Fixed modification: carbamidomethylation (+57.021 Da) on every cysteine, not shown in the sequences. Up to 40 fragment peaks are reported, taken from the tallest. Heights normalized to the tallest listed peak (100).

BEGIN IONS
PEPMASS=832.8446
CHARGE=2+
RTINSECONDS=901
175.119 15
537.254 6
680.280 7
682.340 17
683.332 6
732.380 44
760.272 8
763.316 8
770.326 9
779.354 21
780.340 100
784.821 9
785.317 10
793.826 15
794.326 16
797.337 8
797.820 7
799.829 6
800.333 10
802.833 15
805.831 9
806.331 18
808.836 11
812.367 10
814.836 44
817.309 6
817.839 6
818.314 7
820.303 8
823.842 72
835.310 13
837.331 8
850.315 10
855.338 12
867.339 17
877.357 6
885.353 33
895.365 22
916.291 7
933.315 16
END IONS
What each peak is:
175.119,y(1)
732.380,y(6)
885.353,y(7)
537.254,b(4)
780.340,b(6)
933.315,b(7)
867.339,y(7)-18
763.316,b(6)-17
916.291,b(7)-17
823.842,prec-18^2
Proposed peptide: HNERQDDHGYISR, carrying a calcium ion in place of two protons (+37.947 Da) at an undetermined site
Est. probability: 0.40
Competing matches: something unlisted, probability 0.60

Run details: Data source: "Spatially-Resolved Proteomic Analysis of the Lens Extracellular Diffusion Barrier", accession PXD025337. The material is from Bos taurus. Sample conditions: material: lens cortex (laser capture microdissected). Proteins were proteolysed with trypsin. Fragment spectra were generated by HCD and measured on Q Exactive Plus.